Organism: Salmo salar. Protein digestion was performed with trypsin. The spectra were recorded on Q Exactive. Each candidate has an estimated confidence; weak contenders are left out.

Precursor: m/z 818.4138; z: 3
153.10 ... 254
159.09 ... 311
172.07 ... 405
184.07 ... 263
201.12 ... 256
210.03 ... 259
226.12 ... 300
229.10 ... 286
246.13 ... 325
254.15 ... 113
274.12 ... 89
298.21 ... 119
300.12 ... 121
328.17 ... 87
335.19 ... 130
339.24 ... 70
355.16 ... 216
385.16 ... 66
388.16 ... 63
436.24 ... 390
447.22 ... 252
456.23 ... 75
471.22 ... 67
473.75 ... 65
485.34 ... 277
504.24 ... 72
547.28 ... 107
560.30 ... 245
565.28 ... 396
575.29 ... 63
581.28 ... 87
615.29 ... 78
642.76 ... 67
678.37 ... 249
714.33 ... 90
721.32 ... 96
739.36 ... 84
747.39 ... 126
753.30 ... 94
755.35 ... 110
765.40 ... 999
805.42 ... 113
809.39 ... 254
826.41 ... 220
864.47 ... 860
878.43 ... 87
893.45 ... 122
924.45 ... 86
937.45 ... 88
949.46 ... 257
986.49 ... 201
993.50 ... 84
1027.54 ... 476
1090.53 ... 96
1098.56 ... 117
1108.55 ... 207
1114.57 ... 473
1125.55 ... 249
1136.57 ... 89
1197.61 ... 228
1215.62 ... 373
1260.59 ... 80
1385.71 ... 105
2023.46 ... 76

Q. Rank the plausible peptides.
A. GNIDQNLALEGLTSYVSLETSTK
Conf.: good, 90%

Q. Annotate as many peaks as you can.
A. y7 (765.40); y8 (864.47); y9 (1027.54); y10 (1114.57); b2 (172.07); y5 (565.28); y4 (436.24); y11 (1215.62); y3-H2O(2+) (159.09); int(SL) (201.12); b8-NH3 (809.39); y6 (678.37); b11 (1125.55); y11-H2O (1197.61); b8 (826.41); y3 (335.19); y7-H2O (747.39); int(LAL) (298.21); y15-H2O(2+) (805.42); y5-H2O (547.28); y13 (1385.71)

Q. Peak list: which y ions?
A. y3, y4, y5, y6, y7, y8, y9, y10, y11 and y13.

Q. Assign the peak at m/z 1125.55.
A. The peak at m/z 1125.55 is b11: the first 11 residues (GNIDQNLALEG), charge 1+.

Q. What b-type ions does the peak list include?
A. b2, b8 and b11.